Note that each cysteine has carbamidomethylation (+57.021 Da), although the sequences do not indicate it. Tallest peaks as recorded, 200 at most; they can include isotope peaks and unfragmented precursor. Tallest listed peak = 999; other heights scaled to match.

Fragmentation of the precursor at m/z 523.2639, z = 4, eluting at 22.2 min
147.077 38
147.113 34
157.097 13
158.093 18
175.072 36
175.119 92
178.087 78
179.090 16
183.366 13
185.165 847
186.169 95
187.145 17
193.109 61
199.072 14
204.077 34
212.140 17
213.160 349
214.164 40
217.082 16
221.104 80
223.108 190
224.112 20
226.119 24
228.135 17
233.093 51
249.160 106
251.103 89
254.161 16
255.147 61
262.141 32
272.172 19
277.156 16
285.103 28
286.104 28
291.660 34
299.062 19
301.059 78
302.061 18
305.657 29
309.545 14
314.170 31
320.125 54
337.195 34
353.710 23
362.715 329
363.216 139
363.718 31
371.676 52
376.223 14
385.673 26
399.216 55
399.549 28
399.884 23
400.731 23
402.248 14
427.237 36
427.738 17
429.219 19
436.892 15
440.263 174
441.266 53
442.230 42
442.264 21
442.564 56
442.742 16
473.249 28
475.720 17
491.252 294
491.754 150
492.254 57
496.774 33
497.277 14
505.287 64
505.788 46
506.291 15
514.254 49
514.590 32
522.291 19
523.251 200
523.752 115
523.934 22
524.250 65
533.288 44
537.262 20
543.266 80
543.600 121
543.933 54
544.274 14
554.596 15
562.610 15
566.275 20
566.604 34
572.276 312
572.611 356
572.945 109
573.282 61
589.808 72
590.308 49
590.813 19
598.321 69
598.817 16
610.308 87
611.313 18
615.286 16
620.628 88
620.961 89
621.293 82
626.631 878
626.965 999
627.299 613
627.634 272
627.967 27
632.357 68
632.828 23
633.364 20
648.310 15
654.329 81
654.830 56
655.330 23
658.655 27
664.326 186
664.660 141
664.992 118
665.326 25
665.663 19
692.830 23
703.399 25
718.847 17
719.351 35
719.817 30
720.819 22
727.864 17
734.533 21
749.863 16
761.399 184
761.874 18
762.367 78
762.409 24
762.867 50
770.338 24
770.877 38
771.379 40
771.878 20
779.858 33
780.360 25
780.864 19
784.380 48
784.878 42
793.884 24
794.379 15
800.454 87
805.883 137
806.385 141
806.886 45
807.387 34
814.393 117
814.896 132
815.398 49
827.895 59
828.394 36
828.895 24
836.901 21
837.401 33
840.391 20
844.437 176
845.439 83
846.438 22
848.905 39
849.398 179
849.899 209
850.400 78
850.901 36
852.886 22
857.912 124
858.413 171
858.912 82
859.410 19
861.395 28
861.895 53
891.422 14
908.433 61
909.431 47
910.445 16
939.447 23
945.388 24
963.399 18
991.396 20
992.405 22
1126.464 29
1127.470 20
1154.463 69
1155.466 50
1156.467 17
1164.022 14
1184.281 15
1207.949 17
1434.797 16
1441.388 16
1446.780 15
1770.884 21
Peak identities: int SS-28 (147.077); y1-17 (158.093); int SS (175.072); y1 (175.119); a2 (185.165); a2 isotope (186.169); int SE-18 (199.072); b2 (213.160); b2 isotope (214.164); int SE (217.082); int YS-28 (223.108); int YS-28 isotope (224.112); int YS-18 (233.093); int LY-28 (249.160); int YS (251.103); y2-18 (254.161); y2-17 (255.147); y2 (272.172); int LY (277.156); y8^3+ (337.195); y6^2+ (362.715); y6^2+ isotope (363.216); y6^2+ 2nd isotope (363.718); b3 (376.223); y10^3+ (399.216); y10^3+ isotope (399.549); y10^3+ 2nd isotope (399.884); y7^2+ (427.237); y7^2+ isotope (427.738); y4 (440.263); y4 isotope (441.266); y11^3+ (442.230); y11^3+ isotope (442.564); y8-17^2+ (496.774); y8-17^2+ isotope (497.277); y8^2+ (505.287); y8^2+ isotope (505.788); y8^2+ 2nd isotope (506.291); y13^3+ (514.254); y13^3+ isotope (514.590); y14^3+ (543.266); y14^3+ isotope (543.600); y14^3+ 2nd isotope (543.933); y15^3+ (572.276); y15^3+ isotope (572.611); y15^3+ 2nd isotope (572.945); y15^3+ 3rd isotope (573.282); y10-17^2+ (589.808); y10-17^2+ isotope (590.308); y10-17^2+ 2nd isotope (590.813); y10^2+ (598.321); y16^3+ (626.631); y16^3+ isotope (626.965); y16^3+ 2nd isotope (627.299); y16^3+ 3rd isotope (627.634); y11-17^2+ (654.329); y11-17^2+ isotope (654.830); y11-17^2+ 2nd isotope (655.330); y17^3+ (664.326); y17^3+ isotope (664.660); y17^3+ 2nd isotope (664.992); y17^3+ 3rd isotope (665.326); y12-17^2+ (718.847); y13-18^2+ (761.874); y13-17^2+ (762.367); y13-17^2+ isotope (762.867); y13^2+ (770.877); y13^2+ isotope (771.379); y13^2+ 2nd isotope (771.878); y14-17^2+ (805.883); y14-17^2+ isotope (806.385); y14-17^2+ 2nd isotope (806.886); y14-17^2+ 3rd isotope (807.387); y14^2+ (814.393); y14^2+ isotope (814.896); y14^2+ 2nd isotope (815.398); y15-18^2+ (848.905); y15-17^2+ (849.398); y15-17^2+ isotope (849.899); y15-17^2+ 2nd isotope (850.400); y15-17^2+ 3rd isotope (850.901); y15^2+ (857.912); y15^2+ isotope (858.413); y15^2+ 2nd isotope (858.912); y15^2+ 3rd isotope (859.410); y16^2+ (939.447)
Call: VLYSSSEEGEREQRPAPR
Assignment confidence: 0.99
Mods: none
Calculated monoisotopic mass: 2089.0188 Da
Explained intensity: 69%
Looks chimeric with: HM[+15.9949]EVMINR, 2+, precursor 523.25. Ions: b2 (285.103); y3 (402.248); y4 (533.288); y5 (632.357); y6 (761.399); y7 (908.433)

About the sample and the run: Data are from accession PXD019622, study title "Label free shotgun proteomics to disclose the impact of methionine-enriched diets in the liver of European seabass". The sample derives from Dicentrarchus labrax. Sample details: material: liver; time: 85 days of feeding. The peptides result from digestion with trypsin. Acquisition instrument: Q Exactive.